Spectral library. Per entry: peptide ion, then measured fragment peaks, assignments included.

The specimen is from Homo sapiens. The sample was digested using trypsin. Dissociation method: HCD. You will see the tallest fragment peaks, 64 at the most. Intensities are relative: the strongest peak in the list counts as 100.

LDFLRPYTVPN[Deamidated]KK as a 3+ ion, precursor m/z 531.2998
101.071	9	?
102.055	19	?
104.017	6	?
110.071	34	?
120.081	59	imm F
129.102	100	y1-H2O
130.065	4	?
130.086	16	y1-NH3
136.075	28	imm Y
143.118	9	?
147.113	35	y1
157.133	15	?
159.091	8	?
173.128	10	?
175.119	28	?
183.112	29	?
185.128	3	?
185.164	4	?
198.122	3	?
199.180	4	?
201.123	45	a2
213.087	8	internal-PN[Deamidated]
215.138	7	?
226.117	7	?
228.134	4	?
229.118	32	b2
233.164	3	?
244.092	3	?
244.126	13	?
257.196	9	y2-H2O
274.187	3	?
275.208	64	y2
311.170	3	?
323.171	8	?
341.181	37	internal-PN[Deamidated]K
375.236	13	?
390.234	9	y3
462.235	3	?
469.277	15	y4-H2O
477.243	4	?
487.287	55	y4
504.276	9	?
606.355	8	?
608.853	11	y10^2
633.320	3	?
662.306	8	?
673.383	7	y11-H2O^2
682.390	37	y11^2
730.890	4	?
731.394	4	y12-NH3^2
739.402	3	?
739.904	28	y12^2
849.492	10	?
850.483	3	?
877.492	23	?
878.365	3	?
942.490	7	?
948.498	3	?
964.513	8	?
988.516	13	b8-H2O
992.523	21	?
1006.522	9	?
1089.569	22	?
1204.599	16	?
Estimated confidence: almost certain